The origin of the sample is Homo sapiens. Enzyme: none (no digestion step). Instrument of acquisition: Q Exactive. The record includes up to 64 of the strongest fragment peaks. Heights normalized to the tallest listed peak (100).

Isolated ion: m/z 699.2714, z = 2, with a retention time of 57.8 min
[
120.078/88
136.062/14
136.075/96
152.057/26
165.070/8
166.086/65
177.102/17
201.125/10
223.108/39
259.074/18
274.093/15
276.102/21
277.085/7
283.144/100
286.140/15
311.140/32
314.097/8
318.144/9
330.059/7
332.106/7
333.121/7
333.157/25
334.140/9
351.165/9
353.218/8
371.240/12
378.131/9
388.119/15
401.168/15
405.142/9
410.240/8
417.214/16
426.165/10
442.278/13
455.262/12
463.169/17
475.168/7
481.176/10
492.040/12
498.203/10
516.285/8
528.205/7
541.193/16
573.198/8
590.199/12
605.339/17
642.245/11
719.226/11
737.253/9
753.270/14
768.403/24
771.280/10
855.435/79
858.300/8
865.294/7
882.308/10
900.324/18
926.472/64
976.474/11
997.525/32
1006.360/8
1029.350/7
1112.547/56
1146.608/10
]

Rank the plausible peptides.
YFDDTEEM[Oxidation]QGF, near certain, 99%

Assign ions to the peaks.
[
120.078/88 Imm-F
136.062/14 ?
136.075/96 Imm-Y
152.057/26 ?
165.070/8 ?
166.086/65 y1
177.102/17 ?
201.125/10 ?
223.108/39 y2
259.074/18 int EM[Oxidation]-18
274.093/15 ?
276.102/21 int M[Oxidation]Q
277.085/7 int EM[Oxidation]
283.144/100 a2
286.140/15 ?
311.140/32 b2
314.097/8 int DDT-18
318.144/9 ?
330.059/7 ?
332.106/7 int DDT
333.121/7 int M[Oxidation]QG
333.157/25 y3-18
334.140/9 y3-17
351.165/9 y3
353.218/8 ?
371.240/12 ?
378.131/9 int FDD
388.119/15 ?
401.168/15 ?
405.142/9 int EM[Oxidation]Q
410.240/8 ?
417.214/16 ?
426.165/10 b3
442.278/13 ?
455.262/12 ?
463.169/17 ?
475.168/7 int DTEE
481.176/10 y4-17
492.040/12 ?
498.203/10 y4
516.285/8 ?
528.205/7 ?
541.193/16 b4
573.198/8 ?
590.199/12 ?
605.339/17 ?
642.245/11 b5
719.226/11 ?
737.253/9 ?
753.270/14 b6-18
768.403/24 ?
771.280/10 b6
855.435/79 ?
858.300/8 ?
865.294/7 ?
882.308/10 b7-18
900.324/18 b7
926.472/64 ?
976.474/11 ?
997.525/32 ?
1006.360/8 ?
1029.350/7 b8-18
1112.547/56 ?
1146.608/10 ?
]